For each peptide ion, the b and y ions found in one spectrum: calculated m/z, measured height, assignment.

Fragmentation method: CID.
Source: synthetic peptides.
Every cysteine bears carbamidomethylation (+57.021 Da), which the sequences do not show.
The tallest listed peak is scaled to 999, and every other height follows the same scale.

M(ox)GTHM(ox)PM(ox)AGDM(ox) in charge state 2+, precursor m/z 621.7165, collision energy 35
(281.080 70) <y2>
(338.102 90) <y3>
(409.139 140) <y4>
(443.171 30) <b4>
(539.194 160) <b10(2+)>
(548.199 30) <y10(2+)>
(590.206 999) <b5>
(653.227 160) <y6>
(800.262 30) <y7>
(834.294 160) <b7>
(905.331 130) <b8>
(937.321 10) <y8>
(962.353 60) <b9>
(1077.380 130) <b10>

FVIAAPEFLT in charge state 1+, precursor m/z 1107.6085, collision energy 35
(502.302 40) <b5>
(606.313 589) <y5>
(677.350 150) <y6>
(728.398 60) <b7>
(748.388 90) <y7>
(861.472 70) <y8>
(875.466 539) <b8>
(960.540 80) <y9>
(988.550 999) <b9>

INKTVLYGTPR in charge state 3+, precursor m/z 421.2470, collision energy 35
(175.119 30) <y1>
(215.624 20) <y4(2+)>
(228.134 70) <b2>
(229.142 10) <b4(2+)>
(272.172 130) <y2>
(278.676 20) <b5(2+)>
(297.156 699) <y5(2+)>
(335.218 490) <b6(2+)>
(353.698 130) <y6(2+)>
(356.229 50) <b3>
(373.219 130) <y3>
(403.232 559) <y7(2+)>
(416.750 30) <b7(2+)>
(430.241 999) <y4>
(445.261 60) <b8(2+)>
(457.277 20) <b4>
(495.785 110) <b9(2+)>
(517.803 480) <y9(2+)>
(544.311 20) <b10(2+)>
(556.345 190) <b5>
(574.825 989) <y10(2+)>
(593.304 709) <y5>
(669.429 440) <b6>
(706.388 20) <y6>
(832.493 20) <b7>

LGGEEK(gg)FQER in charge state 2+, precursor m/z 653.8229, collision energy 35
(228.134 20) <b3>
(304.162 210) <y2>
(357.177 90) <b4>
(411.217 50) <y5(2+)>
(432.220 360) <y3>
(438.217 10) <b7(2+)>
(475.738 90) <y6(2+)>
(486.219 60) <b5>
(540.259 160) <y7(2+)>
(566.767 20) <b9(2+)>
(568.770 669) <y8(2+)>
(579.289 949) <y4>
(597.281 999) <y9(2+)>
(728.357 320) <b6>
(821.426 569) <y5>
(875.426 200) <b7>
(950.469 490) <y6>
(1003.484 130) <b8>
(1079.512 40) <y7>
(1132.527 130) <b9>
(1136.533 40) <y8>
(1193.555 30) <y9>

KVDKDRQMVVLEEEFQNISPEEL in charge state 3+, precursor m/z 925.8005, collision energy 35
(487.240 150) <y4>
(550.798 50) <b9(2+)>
(574.272 140) <y5>
(586.320 30) <b5>
(600.332 60) <b10(2+)>
(656.874 90) <b11(2+)>
(721.395 70) <b12(2+)>
(742.421 10) <b6>
(785.917 50) <b13(2+)>
(801.399 30) <y7>
(850.438 80) <b14(2+)>
(870.479 20) <b7>
(988.001 130) <b16(2+)>
(1045.023 30) <b17(2+)>
(1076.526 20) <y9>
(1095.541 20) <y18(2+)>
(1100.588 10) <b9>
(1101.565 709) <b18(2+)>
(1145.081 999) <b19(2+)>
(1193.607 20) <b20(2+)>
(1205.568 10) <y10>
(1217.102 30) <y20(2+)>
(1258.129 170) <b21(2+)>
(1274.615 10) <y21(2+)>
(1322.650 60) <b22(2+)>
(1324.150 30) <y22(2+)>
(1334.611 20) <y11>
(1463.654 20) <y12>
(1576.738 20) <y13>

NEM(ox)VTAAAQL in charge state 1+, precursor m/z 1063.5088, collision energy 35
(391.128 40) <b3>
(473.272 30) <y5>
(490.197 60) <b4>
(574.320 140) <y6>
(591.244 60) <b5>
(662.281 220) <b6>
(673.388 30) <y7>
(733.319 460) <b7>
(804.356 999) <b8>
(820.423 50) <y8>
(932.414 909) <b9>
(949.466 20) <y9>

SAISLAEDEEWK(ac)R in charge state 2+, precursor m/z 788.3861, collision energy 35
(272.160 30) <b3>
(345.224 240) <y2>
(359.193 70) <b4>
(452.712 10) <y6(2+)>
(472.277 110) <b5>
(531.304 529) <y3>
(543.314 190) <b6>
(552.751 20) <y8(2+)>
(609.293 30) <y9(2+)>
(652.810 180) <y10(2+)>
(660.346 330) <y4>
(672.356 140) <b7>
(709.352 210) <y11(2+)>
(744.870 20) <y12(2+)>
(904.416 500) <y6>
(916.426 150) <b9>
(1033.458 749) <y7>
(1045.468 270) <b10>
(1104.496 999) <y8>
(1217.580 180) <y9>
(1231.548 200) <b11>
(1304.612 230) <y10>
(1401.653 330) <b12>

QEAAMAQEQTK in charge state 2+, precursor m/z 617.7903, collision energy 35
(248.160 50) <y2>
(258.108 60) <b2>
(329.146 70) <b3>
(376.219 60) <y3>
(400.183 50) <b4>
(418.203 30) <y7(2+)>
(453.721 40) <y8(2+)>
(489.240 150) <y9(2+)>
(505.262 240) <y4>
(531.223 100) <b5>
(553.761 20) <y10(2+)>
(602.260 70) <b6>
(633.320 410) <y5>
(704.357 999) <y6>
(730.319 30) <b7>
(835.398 559) <y7>
(859.361 20) <b8>
(906.435 140) <y8>
(977.472 230) <y9>
(987.420 30) <b9>
(1088.468 30) <b10>
(1106.515 10) <y10>

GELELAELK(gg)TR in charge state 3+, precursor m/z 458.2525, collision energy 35
(175.119 30) <y1>
(187.071 160) <b2>
(259.656 50) <y3(2+)>
(276.167 70) <y2>
(300.155 50) <b3>
(316.198 80) <y4(2+)>
(380.719 100) <y5(2+)>
(416.238 120) <y6(2+)>
(429.198 60) <b4>
(472.780 80) <y7(2+)>
(518.305 80) <y3>
(537.301 190) <y8(2+)>
(542.282 30) <b5>
(549.295 30) <b9(2+)>
(593.843 999) <y9(2+)>
(613.319 60) <b6>
(631.389 60) <y4>
(658.364 100) <y10(2+)>
(742.362 30) <b7>
(760.431 20) <y5>
(831.468 20) <y6>

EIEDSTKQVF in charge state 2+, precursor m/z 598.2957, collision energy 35
(243.134 40) <b2>
(265.155 160) <y2>
(355.198 20) <y6(2+)>
(372.177 30) <b3>
(393.213 80) <y3>
(466.222 330) <b8(2+)>
(477.232 10) <y8(2+)>
(487.203 40) <b4>
(515.756 999) <b9(2+)>
(521.308 100) <y4>
(533.774 20) <y9(2+)>
(574.235 60) <b5>
(622.356 80) <y5>
(675.283 60) <b6>
(709.388 80) <y6>
(803.378 120) <b7>
(824.415 140) <y7>
(931.437 539) <b8>
(953.457 170) <y8>
(1030.505 679) <b9>

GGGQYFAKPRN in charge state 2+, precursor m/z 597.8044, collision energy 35
(289.162 40) <y2>
(300.130 80) <b4>
(366.711 60) <y6(2+)>
(386.215 909) <y3>
(405.201 20) <b8(2+)>
(448.243 170) <y7(2+)>
(453.727 40) <b9(2+)>
(463.194 120) <b5>
(512.272 60) <y8(2+)>
(514.310 400) <y4>
(531.778 549) <b10(2+)>
(540.783 999) <y9(2+)>
(569.294 90) <y10(2+)>
(585.347 549) <y5>
(610.262 100) <b6>
(681.299 200) <b7>
(732.415 559) <y6>
(809.394 110) <b8>
(895.478 280) <y7>
(906.447 30) <b9>
(1062.548 40) <b10>

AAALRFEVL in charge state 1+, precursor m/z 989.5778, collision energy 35
(327.203 30) <b4>
(483.304 200) <b5>
(630.372 80) <b6>
(663.382 40) <y5>
(759.415 999) <b7>
(776.466 50) <y6>
(847.504 90) <y7>
(858.483 500) <b8>
(918.541 50) <y8>